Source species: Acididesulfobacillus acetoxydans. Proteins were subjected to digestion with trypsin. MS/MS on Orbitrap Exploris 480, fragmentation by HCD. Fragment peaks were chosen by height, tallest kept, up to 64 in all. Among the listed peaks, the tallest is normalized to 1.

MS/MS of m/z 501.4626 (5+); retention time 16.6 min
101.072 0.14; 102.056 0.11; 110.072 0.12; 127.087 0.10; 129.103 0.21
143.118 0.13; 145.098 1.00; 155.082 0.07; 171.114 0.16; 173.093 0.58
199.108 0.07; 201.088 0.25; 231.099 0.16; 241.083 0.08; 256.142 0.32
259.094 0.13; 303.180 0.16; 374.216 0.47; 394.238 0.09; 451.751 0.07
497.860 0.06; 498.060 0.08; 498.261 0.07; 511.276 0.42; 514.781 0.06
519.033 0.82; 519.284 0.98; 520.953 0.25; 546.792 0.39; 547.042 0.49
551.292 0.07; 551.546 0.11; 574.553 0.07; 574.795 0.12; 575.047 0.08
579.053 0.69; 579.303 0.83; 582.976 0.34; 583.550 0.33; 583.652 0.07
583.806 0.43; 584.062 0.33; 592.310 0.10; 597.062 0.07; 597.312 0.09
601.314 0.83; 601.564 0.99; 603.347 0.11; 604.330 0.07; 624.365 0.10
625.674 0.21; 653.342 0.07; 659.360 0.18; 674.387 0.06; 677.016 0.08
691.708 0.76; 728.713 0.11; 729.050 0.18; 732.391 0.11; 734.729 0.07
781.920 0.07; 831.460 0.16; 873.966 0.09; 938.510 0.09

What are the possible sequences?
1. TAEEPTKGELRDGKGYFLHAGAR, confident, 99%

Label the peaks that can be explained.
145.098 a2, 691.708 y19^3, 173.093 b2, 374.216 y4, 511.276 y5, 582.976 y16^3, 256.142 y5^2, 520.953 y14^3, 625.674 y17^3, 659.360 y18^3, 303.180 y3, 110.072 imm. H, 102.056 imm. E, 624.365 y6, 873.966 y16^2, 498.060 precursor-NH3^5, 155.082 b2-H2O, 498.261 precursor-NH3^5+i, 734.729 y20^3, 497.860 precursor-H2O^5